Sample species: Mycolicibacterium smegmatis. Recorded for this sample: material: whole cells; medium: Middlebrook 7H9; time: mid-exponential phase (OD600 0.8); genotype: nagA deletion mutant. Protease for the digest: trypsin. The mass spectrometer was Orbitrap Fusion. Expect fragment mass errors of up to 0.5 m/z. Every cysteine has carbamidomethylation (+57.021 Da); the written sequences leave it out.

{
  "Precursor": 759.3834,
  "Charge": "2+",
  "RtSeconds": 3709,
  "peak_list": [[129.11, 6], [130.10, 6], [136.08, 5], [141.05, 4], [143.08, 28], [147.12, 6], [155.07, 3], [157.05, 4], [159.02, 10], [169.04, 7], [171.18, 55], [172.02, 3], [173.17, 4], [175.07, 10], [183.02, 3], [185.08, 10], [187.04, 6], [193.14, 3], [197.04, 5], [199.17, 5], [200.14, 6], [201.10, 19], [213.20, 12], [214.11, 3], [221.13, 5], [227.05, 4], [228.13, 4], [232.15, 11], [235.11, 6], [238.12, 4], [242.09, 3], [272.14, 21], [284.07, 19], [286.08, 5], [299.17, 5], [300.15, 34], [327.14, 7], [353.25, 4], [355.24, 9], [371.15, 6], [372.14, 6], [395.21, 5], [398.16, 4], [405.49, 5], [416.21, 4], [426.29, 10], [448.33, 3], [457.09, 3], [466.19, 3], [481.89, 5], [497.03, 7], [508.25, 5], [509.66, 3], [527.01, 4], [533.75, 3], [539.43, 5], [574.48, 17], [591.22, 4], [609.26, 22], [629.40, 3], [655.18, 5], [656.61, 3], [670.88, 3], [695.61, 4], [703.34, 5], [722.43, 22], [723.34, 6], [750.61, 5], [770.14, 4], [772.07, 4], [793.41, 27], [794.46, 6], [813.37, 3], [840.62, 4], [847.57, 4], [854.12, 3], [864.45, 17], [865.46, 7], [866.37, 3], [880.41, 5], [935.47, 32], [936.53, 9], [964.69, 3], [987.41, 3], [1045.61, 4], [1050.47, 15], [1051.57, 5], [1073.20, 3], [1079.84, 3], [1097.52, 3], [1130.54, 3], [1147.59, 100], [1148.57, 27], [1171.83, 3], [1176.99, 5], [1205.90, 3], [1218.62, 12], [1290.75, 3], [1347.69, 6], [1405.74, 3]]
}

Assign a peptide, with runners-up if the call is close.
VAEAPDAAALTFEGR - high

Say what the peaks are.
y_1 +R: 175.07
y_2 +G: 232.15
y_4 +FE: 508.25
y_5 +T: 609.26
y_6 +L: 722.43
y_7 +A: 793.41
y_8 +A: 864.45
y_9 +A: 935.47
y_10 +D: 1050.47
y_11 +P: 1147.59
y_11++: 574.48
y_12 +A: 1218.62
y_13 +E: 1347.69
b_2 +VA: 171.18
b_3 +E: 300.15
b_4 +A: 371.15
y_11-NH3: 1130.54
b_4-H2O: 353.25
a_2: 143.08
a_3: 272.14
y_6 iso1: 723.34
y_7 iso1: 794.46
y_8 iso1: 865.46
y_9 iso1: 936.53
y_10 iso1: 1051.57
y_11 iso1: 1148.57

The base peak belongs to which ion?
The ion observed at m/z 1147.59 is y_11. It represents the last 11 residues (PDAAALTFEGR), charge 1+.

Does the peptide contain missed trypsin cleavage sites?
Missed cleavages: none.